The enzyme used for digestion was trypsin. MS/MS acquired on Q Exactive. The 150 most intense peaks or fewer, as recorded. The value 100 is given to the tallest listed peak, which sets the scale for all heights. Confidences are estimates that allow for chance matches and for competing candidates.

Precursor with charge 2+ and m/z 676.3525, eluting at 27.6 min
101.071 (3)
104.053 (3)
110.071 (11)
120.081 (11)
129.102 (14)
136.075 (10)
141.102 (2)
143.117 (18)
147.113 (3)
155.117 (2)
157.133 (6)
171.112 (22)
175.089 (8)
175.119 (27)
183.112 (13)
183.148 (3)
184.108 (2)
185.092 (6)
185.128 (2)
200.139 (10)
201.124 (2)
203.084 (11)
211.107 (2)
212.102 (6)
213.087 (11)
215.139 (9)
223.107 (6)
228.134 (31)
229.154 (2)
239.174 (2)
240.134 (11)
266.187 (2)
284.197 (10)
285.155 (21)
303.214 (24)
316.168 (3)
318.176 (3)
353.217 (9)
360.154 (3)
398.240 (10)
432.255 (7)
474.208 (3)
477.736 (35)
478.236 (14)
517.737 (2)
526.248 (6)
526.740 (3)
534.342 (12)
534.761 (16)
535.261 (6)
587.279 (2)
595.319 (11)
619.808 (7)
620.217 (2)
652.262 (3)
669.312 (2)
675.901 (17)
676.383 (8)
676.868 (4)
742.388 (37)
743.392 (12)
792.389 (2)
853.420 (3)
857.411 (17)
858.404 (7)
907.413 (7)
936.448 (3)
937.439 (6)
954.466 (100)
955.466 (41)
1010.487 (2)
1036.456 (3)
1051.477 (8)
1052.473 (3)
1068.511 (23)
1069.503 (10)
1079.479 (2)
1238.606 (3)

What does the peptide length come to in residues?
It contains 11 residues.

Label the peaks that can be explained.
- 120.081: imm. F
- 136.075: imm. Y
- 143.117: a2
- 171.112: b2
- 175.119: y1
- 184.108: internal-NP-CO
- 185.092: internal-PD-CO
- 200.139: internal-IN-CO
- 212.102: internal-NP
- 213.087: internal-PD
- 228.134: internal-IN
- 266.187: b3-H2O
- 284.197: b3
- 285.155: internal-GIN
- 303.214: y2
- 360.154: internal-PDF
- 398.240: b4
- 432.255: y3
- 477.736: y7 2+
- 478.236: y7 2+ isotope
- 526.248: y8-NH3 2+
- 534.761: y8 2+
- 535.261: y8 2+ isotope
- 595.319: y4
- 619.808: y10 2+
- 652.262: internal-PDFYE
- 742.388: y5
- 743.392: y5 isotope
- 857.411: y6
- 936.448: y7-H2O
- 937.439: y7-NH3
- 954.466: y7
- 955.466: y7 isotope
- 1051.477: y8-NH3
- 1052.473: y8-NH3 isotope
- 1068.511: y8
- 1238.606: y10

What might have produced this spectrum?
LGINPDFYEKR
Conf.: 0.99

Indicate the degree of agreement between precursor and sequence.
The mass error is -2.0 ppm, as the calculated m/z is 676.3539.

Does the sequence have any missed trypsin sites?
Total missed: 1 (after K10).

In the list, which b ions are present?
b2, b3 and b4.